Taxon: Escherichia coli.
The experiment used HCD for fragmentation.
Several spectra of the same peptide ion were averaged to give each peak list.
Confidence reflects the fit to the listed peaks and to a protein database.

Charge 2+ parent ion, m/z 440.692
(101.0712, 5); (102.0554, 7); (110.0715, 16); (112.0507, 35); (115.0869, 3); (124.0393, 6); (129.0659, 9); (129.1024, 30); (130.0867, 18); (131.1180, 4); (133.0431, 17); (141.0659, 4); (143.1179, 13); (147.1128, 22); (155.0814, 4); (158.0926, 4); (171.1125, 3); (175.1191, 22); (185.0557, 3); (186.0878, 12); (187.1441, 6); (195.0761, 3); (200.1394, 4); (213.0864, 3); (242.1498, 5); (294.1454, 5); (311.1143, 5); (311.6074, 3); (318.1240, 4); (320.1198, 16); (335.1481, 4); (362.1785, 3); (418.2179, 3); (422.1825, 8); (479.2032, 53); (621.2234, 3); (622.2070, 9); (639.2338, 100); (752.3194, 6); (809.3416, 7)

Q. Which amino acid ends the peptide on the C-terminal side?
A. That is arginine (R).

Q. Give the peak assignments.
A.
- y1+ +R, 175.1191
- y2+ +C[+57.0215], 335.1481
- y3+ +S, 422.1825
- y4+ +G, 479.2032
- y5+ +C[+57.0215], 639.2338
- y5++, 320.1198
- y6+ +I, 752.3194
- y7+ +G, 809.3416
- b2+ +AG, 129.0659
- b3+ +I, 242.1498
- y1-NH3+, 158.0926
- y2-NH3+, 318.1240
- y5-H2O+, 621.2234
- y5-NH3+, 622.2070
- y5-H2O++, 311.1143
- y5-NH3++, 311.6074
- a2+, 101.0712
- internal GI-CO, 143.1179
- internal GI, 171.1125
- Imm-C(cam), 133.0431

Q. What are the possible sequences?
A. AGIC[+57.0215]GSC[+57.0215]R
Confidence in the match: firm
Competing matches: none

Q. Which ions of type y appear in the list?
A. y1, y2, y3, y4, y5, y6 and y7.

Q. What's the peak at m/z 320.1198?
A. The peak at m/z 320.1198 comes from y5++, that is, the last 5 residues (CGSCR), charge 2+.